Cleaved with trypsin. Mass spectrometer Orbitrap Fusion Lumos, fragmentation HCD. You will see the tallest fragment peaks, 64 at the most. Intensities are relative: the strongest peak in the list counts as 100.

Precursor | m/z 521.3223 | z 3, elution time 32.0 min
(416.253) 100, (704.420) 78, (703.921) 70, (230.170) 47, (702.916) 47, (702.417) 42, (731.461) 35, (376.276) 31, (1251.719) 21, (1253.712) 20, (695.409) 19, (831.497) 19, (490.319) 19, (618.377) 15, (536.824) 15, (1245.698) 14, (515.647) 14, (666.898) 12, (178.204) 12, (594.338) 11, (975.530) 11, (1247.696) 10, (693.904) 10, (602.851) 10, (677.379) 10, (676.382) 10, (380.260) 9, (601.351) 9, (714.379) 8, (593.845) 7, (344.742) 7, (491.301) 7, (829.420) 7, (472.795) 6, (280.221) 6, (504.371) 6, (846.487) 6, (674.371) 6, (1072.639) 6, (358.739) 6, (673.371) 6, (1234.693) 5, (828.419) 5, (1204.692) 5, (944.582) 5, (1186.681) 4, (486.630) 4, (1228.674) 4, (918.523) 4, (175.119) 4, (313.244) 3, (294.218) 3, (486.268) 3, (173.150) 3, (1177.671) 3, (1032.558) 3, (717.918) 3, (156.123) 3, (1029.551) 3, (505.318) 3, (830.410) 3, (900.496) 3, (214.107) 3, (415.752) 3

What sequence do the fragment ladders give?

The precursor's neutral mass is 1560.945 Da, given m/z 521.3223 and charge 3+.

Take water plus a proton (19.018) as the start and read the y series from the C-terminus:
y1 376.276: +357.258 = K(+229.16)
y2 490.319: +114.043 = N
y3 618.377: +128.058 = Q
y4 731.461: +113.084 = L/I
y5 846.487: +115.026 = D
y6 975.530: +129.043 = E
Intact peptide (MH+) less the final y ion: 586.42 = K(+229.16) with the terminal +229.16

Reading the b ions from the N-terminus, with a proton (1.007) as the start:
b ion 831.497: +830.490 = a stretch of undetermined residues
b ion 944.582: +113.085 = L/I
b ion 1072.639: +128.057 = Q
b ion 1186.681: +114.042 = N
What remains between the final b ion and the whole peptide (MH+, less water)? 357.26 = K(+229.16)

[TMT6plex]-K[TMT6plex]EDLQNK[TMT6plex] matches; calculated mass 1560.944 Da. The masses do not tell L from I, so that choice is not read from the ladders.

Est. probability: 99%
Ion assignments:
ion	m/z
y1	376.276
y2	490.319
y3	618.377
y4	731.461
y5	846.487
y6	975.530
b1²⁺	294.218
b2²⁺	358.739
b3	831.497
b3²⁺	416.253
b4	944.582
b4²⁺	472.795
b5	1072.639
b5²⁺	536.824
b6	1186.681
b6²⁺	593.845
y3-NH3	601.351
p-NH3³⁺	515.647
whole tag	230.170